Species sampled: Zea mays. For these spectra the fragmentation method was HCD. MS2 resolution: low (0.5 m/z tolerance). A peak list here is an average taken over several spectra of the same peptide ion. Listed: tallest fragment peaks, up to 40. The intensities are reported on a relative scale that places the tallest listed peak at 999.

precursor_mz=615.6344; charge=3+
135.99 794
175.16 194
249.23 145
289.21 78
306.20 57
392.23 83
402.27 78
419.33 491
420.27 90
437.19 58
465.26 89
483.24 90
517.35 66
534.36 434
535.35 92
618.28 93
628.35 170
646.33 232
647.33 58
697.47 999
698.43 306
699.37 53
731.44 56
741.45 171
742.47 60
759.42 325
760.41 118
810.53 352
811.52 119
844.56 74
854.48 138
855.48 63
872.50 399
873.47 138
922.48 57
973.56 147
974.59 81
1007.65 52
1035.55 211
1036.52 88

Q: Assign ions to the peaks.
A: 175.16 = y1 +R; 306.20 = y2 +M; 419.33 = y3 +L; 534.36 = y4 +D; 697.47 = y5 +Y; 810.53 = y6 +I; 973.56 = y7 +Y; 483.24 = b4; 646.33 = b5 +Y; 759.42 = b6 +L; 872.50 = b7 +L; 437.19 = b7 2+; 1035.55 = b8 +Y; 289.21 = y2-NH3; 402.27 = y3-NH3; 517.35 = y4-NH3; 465.26 = b4-H2O; 628.35 = b5-H2O; 854.48 = b7-H2O; 618.28 = a5; 731.44 = a6; 741.45 = b6-H2O or y11-H2O 2+; 135.99 = immonium Y; 420.27 = y3 isotope; 535.35 = y4 isotope; 647.33 = b5 isotope; 698.43 = y5 isotope; 760.41 = b6 isotope; 811.52 = y6 isotope; 855.48 = b7-H2O isotope; 873.47 = b7 isotope; 974.59 = y7 isotope; 1036.52 = b8 isotope

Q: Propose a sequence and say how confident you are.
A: EDTHYLLYIYDLMR
Conf.: 0.99
Competing matches: none close

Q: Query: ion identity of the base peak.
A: m/z 697.47, ion y5, the last 5 residues (YDLMR), charge 1+.